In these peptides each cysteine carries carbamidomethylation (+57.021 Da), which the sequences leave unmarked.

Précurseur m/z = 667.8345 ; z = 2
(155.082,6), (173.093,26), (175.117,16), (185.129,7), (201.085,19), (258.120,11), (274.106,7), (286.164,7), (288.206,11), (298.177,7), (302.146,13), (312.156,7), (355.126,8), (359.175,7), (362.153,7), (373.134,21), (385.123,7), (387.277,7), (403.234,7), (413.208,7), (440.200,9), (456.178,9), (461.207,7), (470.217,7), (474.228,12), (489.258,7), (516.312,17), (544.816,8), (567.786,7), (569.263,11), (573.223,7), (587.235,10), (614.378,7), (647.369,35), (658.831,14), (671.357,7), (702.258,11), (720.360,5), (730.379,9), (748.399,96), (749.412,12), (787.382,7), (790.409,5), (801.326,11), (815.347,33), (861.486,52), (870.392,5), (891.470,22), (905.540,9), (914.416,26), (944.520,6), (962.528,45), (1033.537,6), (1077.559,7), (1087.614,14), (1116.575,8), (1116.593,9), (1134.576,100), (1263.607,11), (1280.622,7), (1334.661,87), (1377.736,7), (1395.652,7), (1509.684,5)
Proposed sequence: AEGDTLTMEVLR
Confidence: 99%
Other possibilities: none
Modifications: none
Elemental formula: C55H95N15O21S
Calculated monoisotopic mass: 1333.6548 Da
Precursor error: -0.2 ppm
Order not fixed by the main ion series: T7-M8
Annotation: 173.09 [a2+] | 175.12 [y1+] | 201.09 [b2+] | 288.21 [y2+] | 355.13 [b4-H2O+] | 373.13 [b4+] | 387.28 [y3+] | 456.18 [b5-H2O+] | 461.21 [internal TMEV] | 516.31 [y4+] | 567.79 [y10++] | 569.26 [b6-H2O+] | 658.83 [prec-H2O++] | 730.38 [y6-H2O+] | 748.40 [y6+] | 861.49 [y7+] | 944.52 [y8-H2O+] | 962.53 [y8+] | 1077.56 [y9+] | 1116.58 [y10-H2O+] | 1134.58 [y10+] | 1263.61 [y11+] | 1334.66 [prec+]

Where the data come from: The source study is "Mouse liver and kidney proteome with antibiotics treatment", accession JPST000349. Species sampled: Mus musculus. The study asks how dysbiosis (altered gut flora, for example after antibiotic treatment) changes protein levels in mouse liver and kidney, focusing on drug-metabolizing enzymes and transporters relevant to pharmacokinetics. Recorded for this sample: material: kidney. The proteins had been digested by trypsin. Acquisition was done on TripleTOF 5600.